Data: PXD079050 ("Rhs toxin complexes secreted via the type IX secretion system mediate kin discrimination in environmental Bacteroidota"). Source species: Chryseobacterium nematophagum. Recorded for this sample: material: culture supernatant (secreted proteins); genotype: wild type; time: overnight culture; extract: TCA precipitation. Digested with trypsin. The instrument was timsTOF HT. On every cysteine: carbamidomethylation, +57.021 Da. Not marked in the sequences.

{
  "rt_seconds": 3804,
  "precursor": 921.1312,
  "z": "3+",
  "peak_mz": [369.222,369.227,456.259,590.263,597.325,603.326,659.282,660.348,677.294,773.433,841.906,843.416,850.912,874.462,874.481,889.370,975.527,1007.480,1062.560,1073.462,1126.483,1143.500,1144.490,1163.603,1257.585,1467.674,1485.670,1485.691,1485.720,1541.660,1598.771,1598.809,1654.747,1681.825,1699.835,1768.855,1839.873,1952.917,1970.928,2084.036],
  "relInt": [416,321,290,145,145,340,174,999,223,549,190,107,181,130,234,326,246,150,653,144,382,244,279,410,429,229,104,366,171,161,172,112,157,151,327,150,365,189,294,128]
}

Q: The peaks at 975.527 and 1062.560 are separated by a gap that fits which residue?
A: The difference is 87.033, which corresponds to serine (S), residue mass 87.032.

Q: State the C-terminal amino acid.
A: The residue is arginine (R).

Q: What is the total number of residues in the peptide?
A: 27 amino acid residues.

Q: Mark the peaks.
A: y3 (369.222); y4 (456.259); y5 (603.326); y6 (660.348); y7 (773.433); y8 (874.481); y9 (975.527); y10 (1062.560); y11 (1163.603); b6 (590.263); b7 (677.294); b9 (889.370); b11 (1073.462); b12 (1144.490); b13 (1257.585); b15 (1485.691); b16 (1598.771); b17 (1699.835); b7-H2O (659.282); b12-H2O (1126.483); b15-H2O (1467.674); b17-H2O (1681.825); b18-H2O (1768.855); b20-H2O (1970.928); b21-H2O (2084.036); internal PSAILD (597.325)

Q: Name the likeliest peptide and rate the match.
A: IGM[Oxidation]GTNSPDPSAILDLTSTTLGFSPPR
Probability correct: 99%

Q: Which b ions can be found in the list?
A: b6, b7, b9, b11, b12, b13, b15, b16 and b17.

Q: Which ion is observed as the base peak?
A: Assignment for m/z 660.348: y6, i.e. the last 6 residues (GFSPPR), charge 1+.

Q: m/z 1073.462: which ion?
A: The annotation at m/z 1073.462 is b11, which stands for the first 11 residues (IGMGTNSPDPS), charge 1+.